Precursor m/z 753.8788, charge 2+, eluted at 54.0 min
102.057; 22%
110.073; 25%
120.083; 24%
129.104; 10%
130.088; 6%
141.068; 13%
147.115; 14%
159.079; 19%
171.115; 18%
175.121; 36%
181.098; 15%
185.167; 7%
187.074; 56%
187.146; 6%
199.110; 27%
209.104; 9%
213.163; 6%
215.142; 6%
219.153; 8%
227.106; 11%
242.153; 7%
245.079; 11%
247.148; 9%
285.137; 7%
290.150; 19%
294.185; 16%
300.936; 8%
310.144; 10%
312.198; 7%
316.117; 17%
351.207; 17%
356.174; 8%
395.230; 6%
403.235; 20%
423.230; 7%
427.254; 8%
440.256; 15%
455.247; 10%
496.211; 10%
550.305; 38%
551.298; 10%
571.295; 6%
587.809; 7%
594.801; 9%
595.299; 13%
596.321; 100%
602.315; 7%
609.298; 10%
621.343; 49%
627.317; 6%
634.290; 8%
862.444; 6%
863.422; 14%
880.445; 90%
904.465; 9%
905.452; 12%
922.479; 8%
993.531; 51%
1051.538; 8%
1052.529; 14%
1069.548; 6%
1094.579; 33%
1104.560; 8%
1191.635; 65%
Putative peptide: ADEPTLQMAFIDR
Estimated confidence: secure, 99%
Competing matches: none in contention
PTMs: none | Chemical formula: C65H103N17O22S | Calculated monoisotopic mass: 1505.7184 Da | Precursor error: +16.3 ppm | Bonds covered: 10 of 12 | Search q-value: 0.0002 | Measured neutral mass: 1505.743 Da | Residues the ladder does not order: A1-D2, Q7-M8
Identified fragments: {"596.32": "y10++", "880.45": "y7", "1191.64": "y10", "187.07": "b2", "993.53": "y8", "621.34": "y5", "550.31": "y4", "175.12": "y1", "1094.58": "y9", "199.11": "internal-PT", "120.08": "imm(F)", "102.06": "imm(E)", "403.24": "y3", "290.15": "y2", "159.08": "a2", "171.12": "internal-PT-CO", "316.12": "b3", "294.19": "internal-PTL-H2O", "181.10": "internal-PT-H2O", "440.26": "internal-PTLQ", "863.42": "y7-NH3", "245.08": "internal-DE", "227.11": "internal-EP", "609.30": "b6-H2O", "496.21": "b5-H2O", "242.15": "internal-LQ", "312.20": "internal-PTL", "587.81": "y10-NH3++", "187.15": "internal-TL-CO", "571.30": "internal-PTLQM", "215.14": "internal-TL"}

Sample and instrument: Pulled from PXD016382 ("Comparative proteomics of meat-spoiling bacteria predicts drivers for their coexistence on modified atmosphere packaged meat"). Sample details: material: bacterial cells; medium: meat simulation medium; time: exponential growth phase. The peptides come from proteins digested with trypsin. Tandem mass spectra were obtained on Q Exactive HF-X by means of HCD fragmentation.